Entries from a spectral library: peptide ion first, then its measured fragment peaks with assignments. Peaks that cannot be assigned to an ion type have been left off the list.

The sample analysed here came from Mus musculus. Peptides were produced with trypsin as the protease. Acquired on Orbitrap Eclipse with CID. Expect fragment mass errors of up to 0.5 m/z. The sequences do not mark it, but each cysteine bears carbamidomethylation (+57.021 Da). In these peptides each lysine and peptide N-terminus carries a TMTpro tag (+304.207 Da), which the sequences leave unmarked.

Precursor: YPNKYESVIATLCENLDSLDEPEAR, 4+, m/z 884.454
468.3 = 16 "b1"
472.3 = 100 "y4"
473.4 = 23 "y4 13C"
601.3 = 26 "y5"
702.5 = 14 "b6(2+)"
716.4 = 56 "y6"
795.6 = 69 "b8(2+)"
829.5 = 26 "y7"
851.9 = 68 "b9(2+)"
916.5 = 65 "y8"
917.5 = 17 "y8 13C"
938.3 = 72 "b11(2+)"
1031.6 = 23 "y9"
1139.1 = 35 "b14(2+)"
1144.6 = 17 "y10"
1310.4 = 32 "b17(2+)"
1547.6 = 15 "y13"
Certainty: near certain, 99%